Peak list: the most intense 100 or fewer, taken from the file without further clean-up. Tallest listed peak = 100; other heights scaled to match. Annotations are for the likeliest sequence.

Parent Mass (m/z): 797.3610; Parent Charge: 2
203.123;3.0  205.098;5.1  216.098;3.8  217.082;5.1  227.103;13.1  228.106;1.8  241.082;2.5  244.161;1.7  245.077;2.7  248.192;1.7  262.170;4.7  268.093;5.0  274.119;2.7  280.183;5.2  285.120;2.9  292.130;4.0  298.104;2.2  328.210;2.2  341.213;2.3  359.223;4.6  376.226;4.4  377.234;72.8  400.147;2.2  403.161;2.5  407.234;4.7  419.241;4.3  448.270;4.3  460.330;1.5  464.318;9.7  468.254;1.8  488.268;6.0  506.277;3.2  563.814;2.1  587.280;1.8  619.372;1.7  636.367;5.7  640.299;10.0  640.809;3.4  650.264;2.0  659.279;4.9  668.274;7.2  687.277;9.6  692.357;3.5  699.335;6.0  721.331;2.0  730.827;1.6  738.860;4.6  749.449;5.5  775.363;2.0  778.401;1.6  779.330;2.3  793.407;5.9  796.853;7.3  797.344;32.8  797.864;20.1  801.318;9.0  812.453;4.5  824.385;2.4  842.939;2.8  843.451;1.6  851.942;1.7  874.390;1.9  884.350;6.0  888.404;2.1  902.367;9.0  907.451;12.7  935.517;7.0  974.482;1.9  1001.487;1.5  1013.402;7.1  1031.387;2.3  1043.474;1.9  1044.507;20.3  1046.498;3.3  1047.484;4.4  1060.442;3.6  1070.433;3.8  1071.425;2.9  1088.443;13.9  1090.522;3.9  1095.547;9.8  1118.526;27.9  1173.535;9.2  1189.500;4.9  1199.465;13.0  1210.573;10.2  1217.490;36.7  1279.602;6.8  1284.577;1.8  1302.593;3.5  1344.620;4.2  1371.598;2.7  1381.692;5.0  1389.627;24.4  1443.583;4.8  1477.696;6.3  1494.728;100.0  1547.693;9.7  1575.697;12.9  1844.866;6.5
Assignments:
- y2 +EK(+4), 280.183
- y3 +P, 377.234
- y4 +E, 506.277
- y5 +W, 692.357
- y6 +T, 793.407
- y7 +N, 907.451
- y8 +H, 1044.507
- y9++ +E, 587.280
- y10 +E, 1302.593
- y11 +S, 1389.627
- b2 +GF, 205.098
- b3 +S, 292.130
- b6 +EEH, 687.277
- b7 +N, 801.318
- b8 +T, 902.367
- b9 +W, 1088.443
- b10 +E, 1217.490
- b12 +PE, 1443.583
- y2-H2O, 262.170
- y3-H2O, 359.223
- y4-H2O, 488.268
- y10-H2O, 1284.577
- b3-H2O, 274.119
- b4-H2O, 403.161
- b8-H2O, 884.350
- b9-H2O, 1070.433
- a6, 659.279
- a10, 1189.500
- internal-NT, 216.098
- internal-SE, 217.082
- internal-EP, 227.103
- internal-EP 13C, 228.106
Rank 1: GFSEEHNTWEPEK(+4)
Chance of being right: 0.99
Mods: a SILAC label on K13
Monoisotopic mass: 1592.7045 Da
Explained intensity: 40%
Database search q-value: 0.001
Source protein: Chromobox protein homolog 5 (CBX5, P45973)
Taxon: Homo sapiens

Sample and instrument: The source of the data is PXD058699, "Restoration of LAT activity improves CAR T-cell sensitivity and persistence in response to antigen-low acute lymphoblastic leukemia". Sample species: Homo sapiens. Protein digestion was performed with trypsin. Mass spectrometer: Q Exactive HF-X. Peaks come from MaxQuant's processed lists, in which most multiply charged fragments are given as 1+.